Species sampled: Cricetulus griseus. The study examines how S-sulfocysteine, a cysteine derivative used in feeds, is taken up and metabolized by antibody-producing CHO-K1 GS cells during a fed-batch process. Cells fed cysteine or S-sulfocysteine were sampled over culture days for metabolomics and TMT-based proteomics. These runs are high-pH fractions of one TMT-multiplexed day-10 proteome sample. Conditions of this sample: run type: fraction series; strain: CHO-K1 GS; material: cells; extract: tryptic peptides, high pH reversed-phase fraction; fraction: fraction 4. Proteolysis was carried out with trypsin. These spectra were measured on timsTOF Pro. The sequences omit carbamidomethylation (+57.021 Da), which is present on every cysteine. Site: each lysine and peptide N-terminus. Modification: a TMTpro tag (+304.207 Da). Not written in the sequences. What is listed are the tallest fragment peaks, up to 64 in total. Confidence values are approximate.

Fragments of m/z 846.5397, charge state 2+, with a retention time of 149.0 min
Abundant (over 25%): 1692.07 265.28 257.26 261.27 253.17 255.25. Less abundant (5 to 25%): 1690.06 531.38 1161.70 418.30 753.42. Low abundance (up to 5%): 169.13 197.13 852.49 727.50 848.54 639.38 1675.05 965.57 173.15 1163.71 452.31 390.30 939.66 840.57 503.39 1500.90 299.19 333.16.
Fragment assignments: y3 +GMK = 639.38, y4 +N = 753.42, y5 +V = 852.49, y6 +L = 965.57, y8 +PV = 1161.70, b1 +L = 418.30, b2 +I = 531.38, b4 +PV = 727.50, b6 +LV = 939.66, a1 = 390.30, a2 = 503.39, parent = 1692.07
Leading candidate: LIPVLVNGMK
Reliability: 99%
Monoisotopic mass: 1691.0665 Da; Precursor error: -1.0 ppm; Share of listed intensity explained: 39%; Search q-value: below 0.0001